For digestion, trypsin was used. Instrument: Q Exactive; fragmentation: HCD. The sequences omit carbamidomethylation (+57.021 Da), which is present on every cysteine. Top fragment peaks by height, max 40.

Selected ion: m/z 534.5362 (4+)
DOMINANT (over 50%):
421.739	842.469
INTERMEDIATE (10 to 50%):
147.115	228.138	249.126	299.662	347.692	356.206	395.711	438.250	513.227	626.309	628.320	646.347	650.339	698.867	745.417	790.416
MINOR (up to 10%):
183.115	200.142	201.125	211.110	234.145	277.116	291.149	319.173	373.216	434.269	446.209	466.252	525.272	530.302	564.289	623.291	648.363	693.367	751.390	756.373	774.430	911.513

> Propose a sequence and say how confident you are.
FNHNLLPSETAHKPDLSSK
Certainty: 99%

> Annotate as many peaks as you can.
147.115 y1, 234.145 y2, 434.269 y4, 438.250 int TAHK, 466.252 y13^3, 513.227 b4, 623.291 int PSETAH, 626.309 b5, 646.347 y6, 650.339 y12^2, 698.867 y13^2, 911.513 y8